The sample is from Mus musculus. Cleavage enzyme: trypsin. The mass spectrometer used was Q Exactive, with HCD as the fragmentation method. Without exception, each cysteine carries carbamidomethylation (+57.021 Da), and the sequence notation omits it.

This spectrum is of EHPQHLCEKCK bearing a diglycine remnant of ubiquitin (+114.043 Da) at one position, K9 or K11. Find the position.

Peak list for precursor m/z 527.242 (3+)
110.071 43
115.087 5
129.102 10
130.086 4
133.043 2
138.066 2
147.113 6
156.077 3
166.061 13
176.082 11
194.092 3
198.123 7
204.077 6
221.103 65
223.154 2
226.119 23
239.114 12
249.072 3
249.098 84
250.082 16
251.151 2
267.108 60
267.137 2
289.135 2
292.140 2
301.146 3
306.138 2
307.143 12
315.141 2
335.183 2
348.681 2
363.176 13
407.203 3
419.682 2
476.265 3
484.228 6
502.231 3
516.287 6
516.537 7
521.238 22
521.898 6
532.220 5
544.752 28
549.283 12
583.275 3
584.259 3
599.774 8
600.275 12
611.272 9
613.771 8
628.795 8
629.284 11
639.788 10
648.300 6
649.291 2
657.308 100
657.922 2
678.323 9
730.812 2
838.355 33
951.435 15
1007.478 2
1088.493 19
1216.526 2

Supporting ion data: y(1) at 147.113 and y(2) at 307.143. Fit: K9, not K11. K9 is the modified position, so the peptide reads EHPQHLCEK[+114.0429]CK.

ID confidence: firm, 99%
Matched peaks: 110.071 -> immonium H, 129.102 -> y(1)-H2O, 130.086 -> y(1)-NH3, 133.043 -> immonium C(cam), 147.113 -> y(1), 198.123 -> int PQ-CO, 223.154 -> int HL-CO, 226.119 -> int PQ, 239.114 -> a(2), 249.098 -> b(2)-H2O, 251.151 -> int HL, 267.108 -> b(2), 289.135 -> y(2)-H2O, 306.138 -> b(5)-H2O++, 307.143 -> y(2), 315.141 -> b(5)++, 363.176 -> int HPQ, 419.682 -> y(5)++, 484.228 -> y(10)+++, 521.238 -> precursor-H2O+++, 532.220 -> int CEK[+114.0429], 544.752 -> y(7)++, 549.283 -> y(3), 599.774 -> y(8)-H2O++, 600.275 -> y(8)-H2O++ iso1, 611.272 -> b(5)-H2O, 629.284 -> b(5), 648.300 -> y(9)-H2O++, 657.308 -> y(9)++, 678.323 -> y(4), 838.355 -> y(5), 951.435 -> y(6), 1088.493 -> y(7)